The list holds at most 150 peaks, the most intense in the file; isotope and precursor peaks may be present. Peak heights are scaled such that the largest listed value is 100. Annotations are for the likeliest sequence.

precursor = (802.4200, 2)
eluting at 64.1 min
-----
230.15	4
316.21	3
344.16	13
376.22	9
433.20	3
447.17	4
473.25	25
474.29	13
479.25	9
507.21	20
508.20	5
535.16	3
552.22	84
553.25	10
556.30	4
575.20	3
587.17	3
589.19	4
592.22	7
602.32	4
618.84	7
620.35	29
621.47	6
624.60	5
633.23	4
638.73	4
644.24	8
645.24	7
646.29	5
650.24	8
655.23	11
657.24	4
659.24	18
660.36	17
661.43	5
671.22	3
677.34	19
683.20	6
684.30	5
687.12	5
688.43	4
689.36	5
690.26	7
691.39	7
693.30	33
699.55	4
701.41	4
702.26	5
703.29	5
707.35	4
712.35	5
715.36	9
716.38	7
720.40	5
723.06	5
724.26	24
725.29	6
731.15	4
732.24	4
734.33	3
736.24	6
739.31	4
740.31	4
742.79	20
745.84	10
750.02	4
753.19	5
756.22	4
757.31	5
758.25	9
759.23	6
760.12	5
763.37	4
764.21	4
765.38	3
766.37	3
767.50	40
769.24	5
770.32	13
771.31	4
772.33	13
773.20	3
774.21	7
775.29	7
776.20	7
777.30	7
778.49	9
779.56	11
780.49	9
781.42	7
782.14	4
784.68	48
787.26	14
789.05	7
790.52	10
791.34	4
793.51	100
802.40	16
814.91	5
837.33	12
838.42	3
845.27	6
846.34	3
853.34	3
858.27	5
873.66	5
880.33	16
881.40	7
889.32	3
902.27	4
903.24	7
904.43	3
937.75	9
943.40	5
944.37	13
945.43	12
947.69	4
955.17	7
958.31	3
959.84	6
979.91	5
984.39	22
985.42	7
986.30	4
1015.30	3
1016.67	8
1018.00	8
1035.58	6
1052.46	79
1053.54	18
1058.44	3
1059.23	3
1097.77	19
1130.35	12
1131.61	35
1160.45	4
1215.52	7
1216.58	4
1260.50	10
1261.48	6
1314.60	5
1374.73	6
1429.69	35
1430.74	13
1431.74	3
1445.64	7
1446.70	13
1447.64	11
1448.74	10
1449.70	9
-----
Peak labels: 316.21 is a1; 344.16 is b1; 479.25 is a2; 507.21 is b2; 508.20 is b2+i; 535.16 is y4-NH3; 552.22 is y4; 553.25 is y4+i; 592.22 is a3; 602.32 is b3-H2O; 620.35 is b3; 621.47 is b3+i; 650.24 is y5-NH3; 724.26 is y6; 725.29 is y6+i; 767.50 is b4; 793.51 is p-H2O(2+); 837.33 is y7; 838.42 is y7+i; 880.33 is b5; 881.40 is b5+i; 984.39 is y8; 985.42 is y8+i; 1035.58 is b7-NH3; 1052.46 is b7; 1053.54 is b7+i; 1215.52 is b8; 1216.58 is b8+i; 1260.50 is y10; 1261.48 is y10+i; 1314.60 is b9; 1429.69 is b10; 1430.74 is b10+i
Best candidate: [+229.1629]-NYLFLGDYVDR (very high)
Elemental formula: C72[13C]4H111N16[15N]O21
Theoretical neutral mass: 1602.8245 Da
Precursor error: +0.6 ppm
Share of listed intensity explained: 41%
Measured neutral mass: 1602.825 Da
Stretches of unproven order: G6-D7

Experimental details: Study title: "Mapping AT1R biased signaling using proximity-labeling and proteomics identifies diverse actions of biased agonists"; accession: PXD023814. Biological source: Homo sapiens. Experimental condition: material: cells (streptavidin-enriched proximity-labeled proteins); genotype: doxycycline-inducible AT1R-APEX overexpression; extract: biotin-streptavidin enrichment; method: TMT multiplexed labeling, Orbitrap. Digestion enzyme: trypsin. Fragmentation | CID. MS2 resolution: low (0.5 m/z tolerance).